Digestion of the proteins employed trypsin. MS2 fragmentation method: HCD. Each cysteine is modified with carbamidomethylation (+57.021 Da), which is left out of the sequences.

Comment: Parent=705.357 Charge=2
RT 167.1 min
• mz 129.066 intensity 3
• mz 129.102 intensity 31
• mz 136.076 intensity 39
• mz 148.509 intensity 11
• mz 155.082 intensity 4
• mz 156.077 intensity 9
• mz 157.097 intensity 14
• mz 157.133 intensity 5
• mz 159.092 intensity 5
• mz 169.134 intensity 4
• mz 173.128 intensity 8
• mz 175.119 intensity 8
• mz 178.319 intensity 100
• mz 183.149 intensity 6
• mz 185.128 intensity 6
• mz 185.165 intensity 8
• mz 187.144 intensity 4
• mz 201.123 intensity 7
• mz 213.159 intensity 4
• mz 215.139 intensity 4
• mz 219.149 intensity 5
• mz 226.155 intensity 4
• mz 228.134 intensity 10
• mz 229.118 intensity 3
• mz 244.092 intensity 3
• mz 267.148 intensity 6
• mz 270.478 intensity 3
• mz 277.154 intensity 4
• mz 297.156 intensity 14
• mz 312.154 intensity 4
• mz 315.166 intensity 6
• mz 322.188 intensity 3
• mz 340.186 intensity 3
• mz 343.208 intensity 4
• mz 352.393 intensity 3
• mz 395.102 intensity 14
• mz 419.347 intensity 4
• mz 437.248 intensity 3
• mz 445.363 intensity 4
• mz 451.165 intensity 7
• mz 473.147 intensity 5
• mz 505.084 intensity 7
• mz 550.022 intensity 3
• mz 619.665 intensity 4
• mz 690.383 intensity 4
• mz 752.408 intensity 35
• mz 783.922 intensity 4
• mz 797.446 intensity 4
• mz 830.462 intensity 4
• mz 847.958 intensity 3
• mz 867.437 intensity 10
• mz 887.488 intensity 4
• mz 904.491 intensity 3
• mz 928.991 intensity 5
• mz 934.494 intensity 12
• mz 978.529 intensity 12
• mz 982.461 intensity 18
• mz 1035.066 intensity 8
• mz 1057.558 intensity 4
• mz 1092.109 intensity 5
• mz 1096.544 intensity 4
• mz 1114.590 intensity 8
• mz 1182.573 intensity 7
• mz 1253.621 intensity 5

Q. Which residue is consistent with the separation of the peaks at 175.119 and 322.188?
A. The gap amounts to 147.069; the matching residue is phenylalanine (F) at residue mass 147.068.

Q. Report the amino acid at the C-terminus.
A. Arginine, i.e. R.

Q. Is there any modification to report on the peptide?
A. Yes. Modification entry: carbamylation on the N-terminus.

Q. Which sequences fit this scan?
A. {"[Carbamyl]-LASLDDPFSVFR": "90%"}

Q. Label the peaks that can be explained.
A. a1 129.102; b1 157.097; y1 175.119; b2 228.134; b3-H2O 297.156; b3 315.166; y2 322.188; y6 752.408; y7 867.437; y8 982.461; y10 1182.573; y11 1253.621

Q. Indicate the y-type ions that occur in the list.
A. y1, y2, y6, y7, y8, y10 and y11.

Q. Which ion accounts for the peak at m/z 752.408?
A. m/z 752.408: y6, the last 6 residues (PFSVFR), charge 1+.

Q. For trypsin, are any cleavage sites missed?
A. Missed sites: 0.